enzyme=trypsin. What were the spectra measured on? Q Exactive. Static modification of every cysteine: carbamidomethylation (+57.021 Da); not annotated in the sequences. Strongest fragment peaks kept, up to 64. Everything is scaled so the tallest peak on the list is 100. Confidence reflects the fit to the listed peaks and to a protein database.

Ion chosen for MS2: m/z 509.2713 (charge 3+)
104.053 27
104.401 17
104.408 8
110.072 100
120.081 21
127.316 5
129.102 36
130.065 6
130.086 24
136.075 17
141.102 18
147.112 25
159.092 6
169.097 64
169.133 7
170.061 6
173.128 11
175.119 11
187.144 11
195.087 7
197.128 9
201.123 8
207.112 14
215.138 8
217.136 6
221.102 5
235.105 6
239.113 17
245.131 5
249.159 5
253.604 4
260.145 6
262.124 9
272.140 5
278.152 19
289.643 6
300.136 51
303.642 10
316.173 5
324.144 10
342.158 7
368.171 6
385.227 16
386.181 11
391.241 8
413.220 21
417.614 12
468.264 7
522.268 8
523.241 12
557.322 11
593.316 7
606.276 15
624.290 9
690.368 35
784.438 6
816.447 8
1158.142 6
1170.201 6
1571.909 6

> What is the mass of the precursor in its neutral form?
Applying (m/z − 1.00728) × 3 yields 1524.792 Da.

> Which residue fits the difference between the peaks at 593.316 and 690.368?
The spacing comes out at 97.052. That corresponds to proline (P), residue mass 97.053.

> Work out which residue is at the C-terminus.
Lysine (K)

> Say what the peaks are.
y1 = 147.112; y2 = 278.152; y3 = 391.241; y5 = 593.316; y6 = 690.368; b2 = 239.113; b3 = 386.181; b4 = 523.241; b4(2+) = 262.124; b5 = 624.290; y1-H2O = 129.102; y1-NH3 = 130.086; y2-H2O = 260.145; b2-H2O = 221.102; b3-H2O = 368.171; b5-H2O = 606.276; b5-H2O(2+) = 303.642; PA-CO internal = 141.102; PA internal = 169.097; VP-CO internal = 169.133; TL-CO internal = 187.144; VP internal = 197.128; TL internal = 215.138; ML-CO internal = 217.136; ML internal = 245.131; PAM internal = 300.136; PAML internal = 413.220; immonium M = 104.053; immonium H = 110.072; immonium F = 120.081

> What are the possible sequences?
HTFHTLVPAMLMK
Chance of being right: 0.99

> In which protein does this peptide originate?
Glutathione hydrolase proenzyme (ggt_1, A0ABR4RG73), residues 424 to 436.

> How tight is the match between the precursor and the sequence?
That is an error of -1.6 ppm, since the calculated m/z is 509.2721.

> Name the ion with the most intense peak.
At m/z 110.072 the ion is immonium H, which denotes the immonium ion of histidine.

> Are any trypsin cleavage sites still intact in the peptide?
None.